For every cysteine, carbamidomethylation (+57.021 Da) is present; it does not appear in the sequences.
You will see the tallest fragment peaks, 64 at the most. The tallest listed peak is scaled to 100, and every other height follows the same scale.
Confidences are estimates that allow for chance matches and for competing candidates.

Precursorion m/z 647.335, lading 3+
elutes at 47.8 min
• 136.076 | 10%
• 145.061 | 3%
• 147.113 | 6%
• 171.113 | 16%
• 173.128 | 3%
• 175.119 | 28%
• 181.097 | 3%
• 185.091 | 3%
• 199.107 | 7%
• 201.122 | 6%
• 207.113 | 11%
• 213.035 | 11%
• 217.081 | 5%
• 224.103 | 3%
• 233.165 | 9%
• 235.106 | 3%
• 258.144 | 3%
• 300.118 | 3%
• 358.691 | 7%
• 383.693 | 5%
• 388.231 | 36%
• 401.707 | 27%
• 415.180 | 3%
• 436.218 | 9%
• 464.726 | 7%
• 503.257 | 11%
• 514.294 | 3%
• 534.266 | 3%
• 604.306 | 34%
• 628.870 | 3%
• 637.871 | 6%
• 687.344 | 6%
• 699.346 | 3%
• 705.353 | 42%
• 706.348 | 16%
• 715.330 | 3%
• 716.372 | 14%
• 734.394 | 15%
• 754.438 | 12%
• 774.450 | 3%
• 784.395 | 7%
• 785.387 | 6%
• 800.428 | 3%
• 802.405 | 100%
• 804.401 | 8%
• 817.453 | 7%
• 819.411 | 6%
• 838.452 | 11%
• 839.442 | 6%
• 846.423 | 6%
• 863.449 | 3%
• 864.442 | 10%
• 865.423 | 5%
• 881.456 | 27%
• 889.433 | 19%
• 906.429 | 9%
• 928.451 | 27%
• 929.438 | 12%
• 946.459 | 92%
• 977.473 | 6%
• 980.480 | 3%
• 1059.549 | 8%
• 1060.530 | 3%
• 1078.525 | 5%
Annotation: 175.119 (y1); 388.231 (y3); 503.257 (y4); 604.306 (y5); 705.353 (y6); 802.405 (y7); 401.707 (y7++); 889.433 (y8); 946.459 (y9); 1059.549 (y10); 534.266 (b4); 734.394 (b6); 881.456 (b7); 687.344 (y6-H2O); 784.395 (y7-H2O); 785.387 (y7-NH3); 436.218 (y8-H2O++); 928.451 (y9-H2O); 929.438 (y9-NH3); 464.726 (y9-H2O++); 716.372 (b6-H2O); 358.691 (b6-H2O++); 817.453 (b7-CH4SO); 863.449 (b7-H2O); 145.061 (int(GS)); 171.113 (int(IG)); 173.128 (int(SI-CO)); 181.097 (int(PT-H2O)); 185.091 (int(SP)); 199.107 (int(PT)); 201.122 (int(SI)); 207.113 (int(SF-CO)); 217.081 (int(TD)); 235.106 (int(SF)); 258.144 (int(IGS)); 415.180 (int(PTTD))
Proposed peptide: KM[Oxidation]K[Carbamyl]SISFIGSPTTDNVR
Match probability: 50%
Other possibilities: K[Carbamyl]M[Oxidation]KSISFIGSPTTDNVR [35%]; [Carbamyl]-KM[Oxidation]KSISFIGSPTTDNVR [5%]
Source protein: Reelin (DPMN_004902, A0A9D4RW06); Protein's organism: Dreissena polymorpha

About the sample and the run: The sample comes from Dreissena polymorpha. The enzyme used for digestion was trypsin. Instrument = Q Exactive HF.